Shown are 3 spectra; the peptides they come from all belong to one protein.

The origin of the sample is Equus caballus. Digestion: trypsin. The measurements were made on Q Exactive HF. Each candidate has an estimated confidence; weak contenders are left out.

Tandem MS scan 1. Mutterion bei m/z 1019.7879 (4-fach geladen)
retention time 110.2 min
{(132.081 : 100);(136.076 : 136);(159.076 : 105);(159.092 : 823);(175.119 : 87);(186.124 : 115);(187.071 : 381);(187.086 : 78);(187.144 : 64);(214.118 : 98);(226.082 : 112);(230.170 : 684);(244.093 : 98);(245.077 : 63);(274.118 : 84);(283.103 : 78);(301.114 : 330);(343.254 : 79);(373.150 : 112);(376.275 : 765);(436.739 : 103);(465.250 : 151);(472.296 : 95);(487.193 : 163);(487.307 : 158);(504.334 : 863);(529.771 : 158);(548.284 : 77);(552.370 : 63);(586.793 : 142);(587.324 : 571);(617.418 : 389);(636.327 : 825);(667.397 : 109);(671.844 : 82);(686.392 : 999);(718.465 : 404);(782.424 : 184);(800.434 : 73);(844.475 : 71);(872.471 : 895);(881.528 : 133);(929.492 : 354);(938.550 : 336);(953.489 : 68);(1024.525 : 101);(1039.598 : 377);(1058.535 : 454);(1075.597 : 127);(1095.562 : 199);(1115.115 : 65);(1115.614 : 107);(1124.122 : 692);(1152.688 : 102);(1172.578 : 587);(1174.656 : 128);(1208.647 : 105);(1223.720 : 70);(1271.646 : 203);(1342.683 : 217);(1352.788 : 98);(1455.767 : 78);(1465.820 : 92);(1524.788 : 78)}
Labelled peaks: 376.28: y1 +K(+229.16); 504.33: y2 +Q; 617.42: y3 +I; 718.47: y4 +T; 881.53: y5 +Y; 938.55: y6 +G; 1039.60: y7 +T; 1152.69: y8 +I; 1223.72: y9 +A; 1465.82: y12 +GNA; 1075.60: y16^2+; 1124.12: y17^2+ +P; 1174.66: y18^2+ +T; 343.25: b1 +(+229.16)-I; 472.30: b2 +E; 587.32: b3 +D; 686.39: b4 +V; 872.47: b5 +W; 929.49: b6 +G; 1058.54: b7 +E; 1172.58: b8 +N; 1271.65: b9 +V; 1342.68: b10 +A; 1455.77: b11 +L; 487.31: y2-NH3; 1115.12: y17-H2O^2+; 1115.61: y17-NH3^2+; 1524.79: b12-H2O; 844.48: a5; 159.08: internal TG; 186.12: internal NV-CO; 187.07: internal GE; 214.12: internal NV; 226.08: internal EN-H2O; 244.09: internal EN; 245.08: internal ED; 274.12: internal SW; 283.10: internal GEN-H2O; 301.11: internal GEN; 373.15: internal WGE; 487.19: internal WGEN; 552.37: internal PPK(+229.16); 667.40: internal PPK(+229.16)D; 782.42: internal PPK(+229.16)DD; 136.08: immonium Y; 159.09: immonium W; 230.17: cleaved tag
Best match: (+229.16)-IEDVWGENVALSWTPPK(+229.16)DDGNAAITGYTIQK(+229.16)
Estimated confidence: near certain, 99%
Also possible: none close

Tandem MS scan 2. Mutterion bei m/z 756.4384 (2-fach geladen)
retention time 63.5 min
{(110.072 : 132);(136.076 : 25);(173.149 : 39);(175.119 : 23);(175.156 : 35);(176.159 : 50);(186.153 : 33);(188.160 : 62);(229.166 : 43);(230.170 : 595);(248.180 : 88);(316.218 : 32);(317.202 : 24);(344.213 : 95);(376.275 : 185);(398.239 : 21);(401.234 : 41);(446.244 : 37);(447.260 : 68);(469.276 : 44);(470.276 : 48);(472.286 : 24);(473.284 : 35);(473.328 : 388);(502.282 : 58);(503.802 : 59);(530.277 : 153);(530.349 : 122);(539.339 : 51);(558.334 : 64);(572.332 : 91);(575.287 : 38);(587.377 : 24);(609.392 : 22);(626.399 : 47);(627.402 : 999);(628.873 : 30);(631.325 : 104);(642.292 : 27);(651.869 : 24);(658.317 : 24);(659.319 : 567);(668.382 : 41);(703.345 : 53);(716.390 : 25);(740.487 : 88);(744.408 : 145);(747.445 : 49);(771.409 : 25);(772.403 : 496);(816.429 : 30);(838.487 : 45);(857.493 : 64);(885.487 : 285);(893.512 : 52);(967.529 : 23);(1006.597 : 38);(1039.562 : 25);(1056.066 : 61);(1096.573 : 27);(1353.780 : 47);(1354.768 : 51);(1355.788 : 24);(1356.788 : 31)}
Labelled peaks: 376.28: y1 +K(+229.16); 473.33: y2 +P; 530.35: y3 +G; 627.40: y4 +P; 740.49: y5 +I; 344.21: b1 +(+229.16)-N; 401.23: b2 +G; 530.28: b3 +E; 659.32: b4 +E; 772.40: b5 +I; 885.49: b6 +I; 1039.56: b8 +PG; 609.39: y4-H2O; 642.29: b4-NH3; 316.22: a1; 502.28: a3; 631.33: a4; 744.41: a5; 857.49: a6; 747.45: parent-H2O^2+; 230.17: cleaved tag
Best match: (+229.16)-NGEEIIPGPK(+229.16)
Estimated confidence: near certain, 99%
Also possible: none close
Probable second peptide in the scan: (+229.16)-SEEQLK(+229.16)EEGIEYK(+229.16) (3+, m/z 757.08): 446.24: b2; 539.34: y2; 575.29: b3; 668.38: y3; 703.35: b4; 816.43: b5; 838.49: y5; 967.53: y6; 1096.57: y7

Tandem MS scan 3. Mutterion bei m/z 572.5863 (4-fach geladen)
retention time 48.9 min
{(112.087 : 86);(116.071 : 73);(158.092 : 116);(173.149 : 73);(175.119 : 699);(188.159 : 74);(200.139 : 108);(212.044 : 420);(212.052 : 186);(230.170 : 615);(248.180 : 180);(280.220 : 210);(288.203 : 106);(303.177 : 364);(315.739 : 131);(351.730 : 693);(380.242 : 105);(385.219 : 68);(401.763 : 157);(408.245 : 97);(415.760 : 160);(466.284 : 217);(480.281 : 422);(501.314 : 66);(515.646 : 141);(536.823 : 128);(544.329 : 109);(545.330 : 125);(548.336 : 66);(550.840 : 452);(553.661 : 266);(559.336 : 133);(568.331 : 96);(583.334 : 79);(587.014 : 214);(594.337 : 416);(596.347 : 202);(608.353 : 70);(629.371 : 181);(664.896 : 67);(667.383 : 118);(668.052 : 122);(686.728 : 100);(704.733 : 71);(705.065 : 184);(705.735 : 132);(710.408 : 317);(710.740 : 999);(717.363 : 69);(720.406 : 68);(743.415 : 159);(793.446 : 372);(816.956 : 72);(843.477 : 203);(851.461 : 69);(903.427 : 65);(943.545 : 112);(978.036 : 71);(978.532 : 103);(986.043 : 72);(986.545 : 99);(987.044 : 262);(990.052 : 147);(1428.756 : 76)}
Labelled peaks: 175.12: y1 +R; 288.20: y2 +I; 501.31: y4 +VN; 629.37: y5 +Q; 743.42: y6 +N; 550.84: y7^2+ +K(+229.16); 608.35: y8^2+ +D; 664.90: y9^2+ +I; 793.45: y12^2+ +GAE; 351.73: b2^2+ +(+229.16)-K(+229.16)D; 380.24: b3^2+ +G; 415.76: b4^2+ +A; 480.28: b5^2+ +E; 536.82: b6^2+ +I; 594.34: b7^2+ +D; 515.65: b8^3+ +K(+229.16); 553.66: b9^3+ +N; 596.35: b10^3+ +Q; 943.55: b11^2+ +V; 667.38: b12^3+ +N; 158.09: y1-NH3; 385.22: y3-NH3; 720.41: y10-H2O^2+; 568.33: parent-NH3^4+; 112.09: immonium R-NH3; 230.17: cleaved tag
Best match: (+229.16)-K(+229.16)DGAEIDK(+229.16)NQVNIR
Estimated confidence: near certain, 99%
Also possible: none close

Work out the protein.
Myosin-binding protein C, slow-type (MYBPC1, A0A3Q2L3W6).

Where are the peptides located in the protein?
NGEEIIPGPK (414-423), KDGAEIDKNQVNIR (894-907), IEDVWGENVALSWTPPKDDGNAAITGYTIQK (959-989).

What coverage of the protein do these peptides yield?
The protein has 1189 residues and they cover 55 of them (5%).